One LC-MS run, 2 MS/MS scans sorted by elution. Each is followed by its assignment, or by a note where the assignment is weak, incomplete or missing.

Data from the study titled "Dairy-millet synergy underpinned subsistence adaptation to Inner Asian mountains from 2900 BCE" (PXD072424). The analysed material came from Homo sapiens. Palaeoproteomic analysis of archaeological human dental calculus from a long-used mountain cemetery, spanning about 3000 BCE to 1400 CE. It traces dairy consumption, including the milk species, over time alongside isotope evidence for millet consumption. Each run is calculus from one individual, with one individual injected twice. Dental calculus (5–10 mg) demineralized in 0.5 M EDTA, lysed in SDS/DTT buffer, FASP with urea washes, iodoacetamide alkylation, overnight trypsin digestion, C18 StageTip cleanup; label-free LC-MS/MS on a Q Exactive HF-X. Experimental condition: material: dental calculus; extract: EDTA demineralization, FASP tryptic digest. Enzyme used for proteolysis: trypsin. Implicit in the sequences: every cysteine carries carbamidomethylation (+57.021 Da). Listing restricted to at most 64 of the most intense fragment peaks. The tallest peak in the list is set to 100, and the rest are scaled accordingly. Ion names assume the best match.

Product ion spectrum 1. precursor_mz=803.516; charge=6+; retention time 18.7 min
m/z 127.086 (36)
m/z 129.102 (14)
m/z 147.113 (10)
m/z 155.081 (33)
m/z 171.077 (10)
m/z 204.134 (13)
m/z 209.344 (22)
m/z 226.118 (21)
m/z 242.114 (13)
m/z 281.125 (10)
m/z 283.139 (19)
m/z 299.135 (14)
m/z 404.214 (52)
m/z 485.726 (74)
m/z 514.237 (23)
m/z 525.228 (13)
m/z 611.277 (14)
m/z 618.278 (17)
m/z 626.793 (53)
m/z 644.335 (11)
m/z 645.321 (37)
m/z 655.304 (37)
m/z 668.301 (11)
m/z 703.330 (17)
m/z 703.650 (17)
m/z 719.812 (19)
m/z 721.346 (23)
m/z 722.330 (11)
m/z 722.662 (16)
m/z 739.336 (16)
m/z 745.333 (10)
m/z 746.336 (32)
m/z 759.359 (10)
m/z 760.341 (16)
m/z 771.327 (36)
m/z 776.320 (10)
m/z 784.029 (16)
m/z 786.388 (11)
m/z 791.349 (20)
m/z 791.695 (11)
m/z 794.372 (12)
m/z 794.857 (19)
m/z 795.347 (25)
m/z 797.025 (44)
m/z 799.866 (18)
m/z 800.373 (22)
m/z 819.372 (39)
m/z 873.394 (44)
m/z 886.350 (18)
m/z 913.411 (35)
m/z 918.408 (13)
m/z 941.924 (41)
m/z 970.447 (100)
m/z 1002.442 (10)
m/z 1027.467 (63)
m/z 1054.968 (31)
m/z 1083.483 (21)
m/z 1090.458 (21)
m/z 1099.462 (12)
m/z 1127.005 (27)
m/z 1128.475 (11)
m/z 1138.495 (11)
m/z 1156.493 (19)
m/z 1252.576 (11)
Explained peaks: no ion series assigned
Peptide: no peptide assigned

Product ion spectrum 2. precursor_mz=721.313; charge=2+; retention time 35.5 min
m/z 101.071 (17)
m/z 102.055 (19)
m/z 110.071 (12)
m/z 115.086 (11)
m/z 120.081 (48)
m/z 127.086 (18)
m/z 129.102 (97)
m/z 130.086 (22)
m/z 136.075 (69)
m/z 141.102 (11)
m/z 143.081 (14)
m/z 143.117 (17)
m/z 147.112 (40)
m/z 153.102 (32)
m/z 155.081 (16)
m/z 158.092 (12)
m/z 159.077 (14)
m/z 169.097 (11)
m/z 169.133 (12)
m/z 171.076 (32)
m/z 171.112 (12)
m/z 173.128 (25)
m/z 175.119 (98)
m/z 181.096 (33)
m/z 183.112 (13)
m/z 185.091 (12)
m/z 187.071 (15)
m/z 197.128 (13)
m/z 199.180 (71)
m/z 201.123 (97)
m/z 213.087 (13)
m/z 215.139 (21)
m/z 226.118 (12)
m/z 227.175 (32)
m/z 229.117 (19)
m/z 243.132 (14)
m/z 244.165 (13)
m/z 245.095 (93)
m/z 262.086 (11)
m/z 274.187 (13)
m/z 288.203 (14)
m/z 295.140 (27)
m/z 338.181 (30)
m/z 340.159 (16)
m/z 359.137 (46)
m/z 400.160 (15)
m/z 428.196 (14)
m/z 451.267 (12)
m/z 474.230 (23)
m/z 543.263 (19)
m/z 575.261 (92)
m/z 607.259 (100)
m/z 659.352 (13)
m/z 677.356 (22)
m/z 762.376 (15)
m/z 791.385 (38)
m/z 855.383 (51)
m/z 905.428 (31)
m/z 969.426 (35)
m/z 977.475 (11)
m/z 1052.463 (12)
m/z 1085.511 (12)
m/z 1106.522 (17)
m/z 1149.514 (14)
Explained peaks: 175.119 = y1 +R; 338.181 = y2 +Y; 451.267 = y3 +I; 855.383 = y6 +PM[Oxidation]C; 428.196 = y6++; 969.426 = y7 +N; 607.259 = y9++ +PM[Oxidation]; 229.117 = b2 +DI; 158.092 = y1-NH3; 791.385 = y6-CH4SO; 905.428 = y7-CH4SO; 1052.463 = y8-CH4SO; 1149.514 = y9-CH4SO; 575.261 = y9-CH4SO++; 201.123 = a2; 359.137 = internal PM[Oxidation]N; 136.075 = imm(Y)
Peptide: DIPM[Oxidation]NPM[Oxidation]CIYR (likely, 65%); another sequence or form (unlikely, 35%)